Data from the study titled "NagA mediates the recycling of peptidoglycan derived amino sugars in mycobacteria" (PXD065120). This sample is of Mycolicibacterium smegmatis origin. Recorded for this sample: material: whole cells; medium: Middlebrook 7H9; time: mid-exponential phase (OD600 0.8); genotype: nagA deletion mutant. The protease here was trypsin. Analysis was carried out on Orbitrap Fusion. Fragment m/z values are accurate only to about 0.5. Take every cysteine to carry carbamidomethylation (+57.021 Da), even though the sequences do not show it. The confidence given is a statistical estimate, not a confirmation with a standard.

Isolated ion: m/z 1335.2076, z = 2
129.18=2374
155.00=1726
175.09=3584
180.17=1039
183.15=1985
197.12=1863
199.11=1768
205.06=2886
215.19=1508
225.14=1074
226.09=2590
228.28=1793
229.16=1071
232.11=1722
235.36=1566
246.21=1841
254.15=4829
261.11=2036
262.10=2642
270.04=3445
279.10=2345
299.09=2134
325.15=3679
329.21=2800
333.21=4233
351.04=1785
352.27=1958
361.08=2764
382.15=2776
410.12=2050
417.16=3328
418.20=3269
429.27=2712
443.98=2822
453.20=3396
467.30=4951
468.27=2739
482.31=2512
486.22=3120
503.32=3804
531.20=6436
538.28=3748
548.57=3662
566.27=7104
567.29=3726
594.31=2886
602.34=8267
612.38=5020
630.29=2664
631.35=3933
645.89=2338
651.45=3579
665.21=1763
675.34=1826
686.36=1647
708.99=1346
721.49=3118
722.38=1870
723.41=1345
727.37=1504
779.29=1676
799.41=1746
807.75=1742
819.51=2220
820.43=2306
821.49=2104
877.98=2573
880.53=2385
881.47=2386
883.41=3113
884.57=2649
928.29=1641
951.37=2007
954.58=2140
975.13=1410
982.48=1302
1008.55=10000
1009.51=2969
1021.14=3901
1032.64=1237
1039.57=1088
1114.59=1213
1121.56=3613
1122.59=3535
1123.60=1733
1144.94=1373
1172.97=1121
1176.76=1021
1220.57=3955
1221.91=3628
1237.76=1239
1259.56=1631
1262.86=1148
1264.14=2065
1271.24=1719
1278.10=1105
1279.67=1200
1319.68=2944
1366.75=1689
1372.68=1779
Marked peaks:
* 175.09 = y1+ +R
* 246.21 = y2+ +A
* 594.31 = y5+ +YNA
* 722.38 = y7+ +AG
* 880.53 = y9+ +GT
* 951.37 = y10+ +A
* 1008.55 = y11+ +G
* 1121.56 = y12+ +I
* 1220.57 = y13+ +V
* 1319.68 = y14+ +V
* 270.04 = b3+ +GVL
* 417.16 = b4+ +M(+15.99)
* 531.20 = b6+ +GG
* 630.29 = b7+ +V
* 727.37 = b8+ +P
* 883.41 = b10+ +GV
* 954.58 = b11+ +A
* 299.09 = y3-H2O+
* 612.38 = b7-H2O+
* 602.34 = a7+
* 651.45 = y6+ or y14-H2O++
* 1009.51 = y11+ isotope
Putative peptide: GVLM(+15.99)GGVPGVAPAEVVVIGAGTAGYNAAR
Confidence: confident, 99%
Monoisotopic mass: 2668.4007 Da; Error: -0.0 ppm; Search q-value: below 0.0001; From protein: Alanine dehydrogenase (ald, A0QVQ8); Position in protein: 157-185; Protein's organism: Mycolicibacterium smegmatis; Residues whose order the peaks leave open: G1-L3, G9-V10, P12-V15, G21-T22, A23-G24, Y25-A27